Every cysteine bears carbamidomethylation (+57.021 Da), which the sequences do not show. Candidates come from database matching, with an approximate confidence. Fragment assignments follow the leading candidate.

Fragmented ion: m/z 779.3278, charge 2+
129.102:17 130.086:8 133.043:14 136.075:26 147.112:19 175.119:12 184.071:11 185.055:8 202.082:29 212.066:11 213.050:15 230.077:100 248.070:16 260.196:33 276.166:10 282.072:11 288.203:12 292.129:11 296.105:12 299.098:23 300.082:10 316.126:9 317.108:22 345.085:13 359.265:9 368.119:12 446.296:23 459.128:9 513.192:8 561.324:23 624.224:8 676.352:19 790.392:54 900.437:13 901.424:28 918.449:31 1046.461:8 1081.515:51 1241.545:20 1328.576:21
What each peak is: 147.112 (y1 +K); 260.196 (y2 +L); 359.265 (y3 +V); 446.296 (y4 +S); 561.324 (y5 +D); 676.352 (y6 +D); 790.392 (y7 +N); 918.449 (y8 +Q); 1081.515 (y9 +Y); 1241.545 (y10 +C); 1328.576 (y11 +S); 230.077 (b2 +ND); 317.108 (b3 +S); 129.102 (y1-H2O); 130.086 (y1-NH3); 900.437 (y8-H2O); 901.424 (y8-NH3); 212.066 (b2-H2O); 213.050 (b2-NH3); 299.098 (b3-H2O); 300.082 (b3-NH3); 459.128 (b4-H2O); 202.082 (a2); 248.070 (int SC); 292.129 (int YQ); 133.043 (imm(C(cam))); 136.075 (imm(Y))
Interpretation: NDSCYQNDDSVLK (confident)
Modified residues: only the fixed ones
Formula: C62H96N18O27S
Theoretical neutral mass: 1556.6413 Da
Error: -0.2 ppm
Explained intensity: 83%
Bond coverage: 11 of 12
Order taken from the database: N1-D2

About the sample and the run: Derived from Homo sapiens. Conditions of this sample: clinical group: histologically normal; time: adult; material: B cells; extract: basic reversed-phase peptide fractionation; method: basic reversed-phase fractionation, LTQ Orbitrap Elite; fraction: 12. The spectra were recorded with HCD fragmentation.